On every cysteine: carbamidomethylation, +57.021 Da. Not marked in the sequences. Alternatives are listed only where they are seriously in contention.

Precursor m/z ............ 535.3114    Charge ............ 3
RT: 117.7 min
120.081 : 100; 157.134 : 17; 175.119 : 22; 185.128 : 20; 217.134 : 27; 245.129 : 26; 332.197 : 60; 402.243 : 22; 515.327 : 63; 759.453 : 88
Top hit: LAFLASLEPFLVQR
Reliability: very likely
Elemental formula: C77H122N18O19 | Share of listed intensity explained: 100% | Cleavages seen: 6 of 13 | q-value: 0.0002 | Precursor neutral mass: 1602.912 Da | Order taken from the database: L1-A2, L4-E8, P9-F10, V12-Q13
Assignments: 120.081 (immonium F), 157.134 (a(2)), 175.119 (y(1)), 185.128 (b(2)), 217.134 (int. PF-CO), 245.129 (int. PF), 332.197 (b(3)), 402.243 (y(3)), 515.327 (y(4)), 759.453 (y(6))

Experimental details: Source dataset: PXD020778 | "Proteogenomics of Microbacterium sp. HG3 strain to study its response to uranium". The sample is from Microbacterium sp. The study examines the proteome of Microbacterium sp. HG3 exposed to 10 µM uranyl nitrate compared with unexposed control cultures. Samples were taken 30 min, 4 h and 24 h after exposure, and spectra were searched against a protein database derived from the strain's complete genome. Experimental condition: strain: HG3. Peptides were generated by digestion with trypsin. Recorded on Q Exactive HF.